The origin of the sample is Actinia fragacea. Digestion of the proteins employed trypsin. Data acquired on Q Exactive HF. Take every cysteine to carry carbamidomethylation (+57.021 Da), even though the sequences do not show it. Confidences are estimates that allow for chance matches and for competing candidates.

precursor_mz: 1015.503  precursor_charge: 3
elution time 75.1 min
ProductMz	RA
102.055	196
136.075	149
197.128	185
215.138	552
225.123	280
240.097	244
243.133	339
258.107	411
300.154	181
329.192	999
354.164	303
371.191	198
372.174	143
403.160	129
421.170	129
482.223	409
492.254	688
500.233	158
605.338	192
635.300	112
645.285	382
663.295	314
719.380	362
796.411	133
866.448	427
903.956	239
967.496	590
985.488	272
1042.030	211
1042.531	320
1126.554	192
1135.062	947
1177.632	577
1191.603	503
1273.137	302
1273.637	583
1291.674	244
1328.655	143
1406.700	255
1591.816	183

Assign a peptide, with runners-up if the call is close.
ELEQYIGELYSQGKDNPLTFNIYPGR
How sure: confident

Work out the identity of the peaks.
y3 at 329.192, y4 at 492.254, y5 at 605.338, y6 at 719.380, y7 at 866.448, y8 at 967.496, y10 at 1177.632, y11 at 1291.674, y12 at 1406.700, y14 at 1591.816, y14^2+ at 796.411, y16^2+ at 903.956, y17^2+ at 985.488, y18^2+ at 1042.030, y20^2+ at 1135.062, y21^2+ at 1191.603, y22^2+ at 1273.137, b2 at 243.133, b3 at 372.174, b4 at 500.233, b5 at 663.295, y20-NH3^2+ at 1126.554, y23-NH3^2+ at 1328.655, b2-H2O at 225.123, b3-H2O at 354.164, b4-H2O at 482.223, b5-H2O at 645.285, a1 at 102.055, a2 at 215.138, a5 at 635.300, internal EQ-H2O at 240.097, internal EQ at 258.107, internal IGE at 300.154, internal LEQ at 371.191, internal EQY-H2O at 403.160, internal EQY at 421.170, imm(Y) at 136.075, y18^2+ isotope at 1042.531, y22^2+ isotope at 1273.637